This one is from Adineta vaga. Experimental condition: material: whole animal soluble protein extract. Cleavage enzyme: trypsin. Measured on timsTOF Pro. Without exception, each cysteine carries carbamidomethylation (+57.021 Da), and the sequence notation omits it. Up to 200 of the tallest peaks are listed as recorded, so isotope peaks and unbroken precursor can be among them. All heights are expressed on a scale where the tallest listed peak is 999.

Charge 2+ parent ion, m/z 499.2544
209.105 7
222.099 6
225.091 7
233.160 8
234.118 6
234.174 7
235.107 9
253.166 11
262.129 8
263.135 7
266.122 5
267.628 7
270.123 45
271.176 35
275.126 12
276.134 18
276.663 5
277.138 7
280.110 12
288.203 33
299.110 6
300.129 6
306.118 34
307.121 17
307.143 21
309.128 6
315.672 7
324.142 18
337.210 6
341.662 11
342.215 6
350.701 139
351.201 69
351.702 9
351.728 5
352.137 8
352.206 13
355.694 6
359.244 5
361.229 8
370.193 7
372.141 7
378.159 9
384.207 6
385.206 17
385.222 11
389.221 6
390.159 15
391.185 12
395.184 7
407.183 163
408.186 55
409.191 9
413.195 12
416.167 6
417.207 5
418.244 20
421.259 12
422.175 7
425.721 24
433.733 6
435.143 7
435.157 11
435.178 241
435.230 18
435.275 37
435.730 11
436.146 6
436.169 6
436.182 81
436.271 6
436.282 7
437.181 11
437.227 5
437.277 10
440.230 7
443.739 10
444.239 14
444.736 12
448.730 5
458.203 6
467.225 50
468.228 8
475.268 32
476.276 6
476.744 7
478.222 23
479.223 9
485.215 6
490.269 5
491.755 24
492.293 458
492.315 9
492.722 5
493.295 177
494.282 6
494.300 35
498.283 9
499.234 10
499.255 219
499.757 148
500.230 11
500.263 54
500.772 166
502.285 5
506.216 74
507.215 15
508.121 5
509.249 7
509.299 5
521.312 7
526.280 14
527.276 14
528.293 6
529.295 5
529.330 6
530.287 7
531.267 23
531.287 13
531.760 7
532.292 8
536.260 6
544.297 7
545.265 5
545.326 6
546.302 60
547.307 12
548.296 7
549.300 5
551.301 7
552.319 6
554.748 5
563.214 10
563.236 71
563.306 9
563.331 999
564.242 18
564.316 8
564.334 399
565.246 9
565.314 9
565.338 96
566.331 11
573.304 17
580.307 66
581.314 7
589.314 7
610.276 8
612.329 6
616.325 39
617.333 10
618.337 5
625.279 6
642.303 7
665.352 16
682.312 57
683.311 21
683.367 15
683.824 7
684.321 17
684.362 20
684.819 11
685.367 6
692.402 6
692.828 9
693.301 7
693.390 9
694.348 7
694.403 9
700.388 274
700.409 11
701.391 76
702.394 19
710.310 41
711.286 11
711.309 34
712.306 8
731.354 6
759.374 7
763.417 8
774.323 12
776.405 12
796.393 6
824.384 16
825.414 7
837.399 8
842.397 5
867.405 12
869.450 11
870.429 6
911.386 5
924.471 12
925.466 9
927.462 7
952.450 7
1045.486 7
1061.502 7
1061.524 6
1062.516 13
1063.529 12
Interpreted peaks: 209.105 is int. HA | 270.123 is a2 | 271.176 is y2-NH3 | 276.134 is int. AGF | 277.138 is int. AGF isotope | 280.110 is b2-H2O | 288.203 is y2 | 350.701 is y6++ | 351.201 is y6++ isotope | 351.702 is y6++ 2nd isotope | 389.221 is int. AGFL | 395.184 is int. WHA | 407.183 is a3 | 408.186 is a3 isotope | 409.191 is a3 2nd isotope | 413.195 is int. HAGF | 418.244 is y3-NH3 | 435.178 is b3 | 435.230 is y7-NH3++ | 435.275 is y3 | 435.730 is y7-NH3++ isotope | 443.739 is y7++ | 475.268 is y4-NH3 | 478.222 is a4 | 479.223 is a4 isotope | 492.293 is y4 | 493.295 is y4 isotope | 494.300 is y4 2nd isotope | 499.255 is precursor++ | 499.757 is precursor++ isotope | 506.216 is b4 | 546.302 is y5-NH3 | 547.307 is y5-NH3 isotope | 563.236 is b5 | 563.331 is y5 | 564.242 is b5 isotope | 564.334 is y5 isotope | 565.246 is b5 2nd isotope | 565.338 is y5 2nd isotope | 682.312 is a6 | 683.311 is a6 isotope | 683.367 is y6-NH3 | 700.388 is y6 | 701.391 is y6 isotope | 702.394 is y6 2nd isotope | 710.310 is b6 | 711.309 is b6 isotope | 712.306 is b6 2nd isotope | 869.450 is y7-NH3
Shortlist:
#1 (-18.01)-EWHAGFLR - weak
#2 (-18.01)-EWHAGFIR - weak